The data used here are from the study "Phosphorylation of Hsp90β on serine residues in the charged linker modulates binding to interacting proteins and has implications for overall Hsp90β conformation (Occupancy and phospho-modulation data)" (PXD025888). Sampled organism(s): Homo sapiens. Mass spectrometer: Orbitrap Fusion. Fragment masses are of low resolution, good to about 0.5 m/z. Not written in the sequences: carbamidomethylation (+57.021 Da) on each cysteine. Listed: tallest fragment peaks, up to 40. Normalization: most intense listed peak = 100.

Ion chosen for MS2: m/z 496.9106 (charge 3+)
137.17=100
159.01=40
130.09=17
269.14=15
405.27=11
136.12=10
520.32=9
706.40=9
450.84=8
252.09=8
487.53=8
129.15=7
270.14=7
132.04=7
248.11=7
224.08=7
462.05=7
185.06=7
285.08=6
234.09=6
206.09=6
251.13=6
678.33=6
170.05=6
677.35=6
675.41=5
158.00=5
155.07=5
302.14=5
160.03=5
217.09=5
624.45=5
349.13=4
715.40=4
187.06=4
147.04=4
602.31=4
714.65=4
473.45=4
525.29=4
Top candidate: SK(+8)WDEEWDK(+8)NK(+8) (almost certain)
Modified residues: a heavy SILAC label on K2, a heavy SILAC label on K9 and a heavy SILAC label on K11; Elemental formula: C47[13C]18H93N11[15N]6O22; Precursor mass error: -0.5 ppm
Labelled peaks:
- 155.07: y1
- 269.14: y2
- 405.27: y3
- 520.32: y4
- 706.40: y5
- 224.08: b2
- 525.29: b4
- 137.17: y1-H2O
- 251.13: y2-H2O
- 252.09: y2-NH3
- 159.01: immonium W